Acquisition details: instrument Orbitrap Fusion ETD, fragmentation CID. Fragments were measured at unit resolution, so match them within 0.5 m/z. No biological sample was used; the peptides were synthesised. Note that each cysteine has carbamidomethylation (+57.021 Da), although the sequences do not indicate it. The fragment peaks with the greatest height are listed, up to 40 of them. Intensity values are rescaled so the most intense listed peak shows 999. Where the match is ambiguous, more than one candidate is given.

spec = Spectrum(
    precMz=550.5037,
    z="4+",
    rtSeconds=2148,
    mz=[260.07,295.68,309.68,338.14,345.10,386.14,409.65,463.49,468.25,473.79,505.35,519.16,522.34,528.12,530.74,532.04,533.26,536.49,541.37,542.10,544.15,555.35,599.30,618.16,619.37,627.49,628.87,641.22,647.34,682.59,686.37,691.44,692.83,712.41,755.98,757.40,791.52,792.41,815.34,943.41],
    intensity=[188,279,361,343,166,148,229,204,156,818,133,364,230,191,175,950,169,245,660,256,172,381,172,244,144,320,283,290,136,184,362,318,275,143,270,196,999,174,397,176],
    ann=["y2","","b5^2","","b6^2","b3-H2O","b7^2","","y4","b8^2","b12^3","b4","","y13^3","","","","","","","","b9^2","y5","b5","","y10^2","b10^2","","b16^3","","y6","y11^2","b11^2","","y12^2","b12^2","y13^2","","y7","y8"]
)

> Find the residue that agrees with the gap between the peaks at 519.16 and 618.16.
A residue mass of 99.07, that of valine (V), matches the observed gap of 99.00.

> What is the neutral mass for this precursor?
From (m/z − 1.00728) × 4 we get 2197.986 Da.

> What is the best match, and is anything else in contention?
1. EHHDVAEQYFQESMAHLK (prob. 99%)

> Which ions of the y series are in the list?
y2, y4, y5, y6, y7, y8, y10, y11, y12 and y13.

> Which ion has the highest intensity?
For m/z 791.52, the assignment is y13^2: the last 13 residues (AEQYFQESMAHLK), charge 2+.